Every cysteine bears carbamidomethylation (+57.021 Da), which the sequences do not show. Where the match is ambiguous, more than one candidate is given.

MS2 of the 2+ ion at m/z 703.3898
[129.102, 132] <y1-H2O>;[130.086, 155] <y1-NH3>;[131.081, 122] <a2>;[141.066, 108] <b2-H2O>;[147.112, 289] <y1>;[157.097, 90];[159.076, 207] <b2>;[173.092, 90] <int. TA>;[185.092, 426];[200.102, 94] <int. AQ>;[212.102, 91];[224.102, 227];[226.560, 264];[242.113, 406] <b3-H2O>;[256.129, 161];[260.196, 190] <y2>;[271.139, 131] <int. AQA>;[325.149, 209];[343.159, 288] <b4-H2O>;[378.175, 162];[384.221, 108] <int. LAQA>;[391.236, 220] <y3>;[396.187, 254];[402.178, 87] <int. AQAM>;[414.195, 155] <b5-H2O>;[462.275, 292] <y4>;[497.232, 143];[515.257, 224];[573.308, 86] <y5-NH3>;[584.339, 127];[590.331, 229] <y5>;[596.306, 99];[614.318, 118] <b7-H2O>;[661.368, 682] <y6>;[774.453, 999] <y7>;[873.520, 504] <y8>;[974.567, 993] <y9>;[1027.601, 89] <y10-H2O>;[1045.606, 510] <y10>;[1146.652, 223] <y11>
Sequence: GTTTATVLAQAMIK
Probability correct: 0.99
Modifications: none
Elemental formula: C60H108N16O20S
Share of listed intensity explained: 75%
Bond coverage: 12 of 13
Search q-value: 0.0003
Source protein: Chaperonin GroEL (groL, A0ABX5QTC8)
Protein positions: 87-100
Protein's organism: Fervidobacterium changbaicum
Measured neutral mass: 1404.765 Da
Order taken from the database: G1-T2

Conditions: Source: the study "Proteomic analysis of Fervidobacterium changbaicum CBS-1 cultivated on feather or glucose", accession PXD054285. The biological source of the sample is Fervidobacterium changbaicum. Protease for the digest: trypsin. Data were collected on Orbitrap Exploris 480.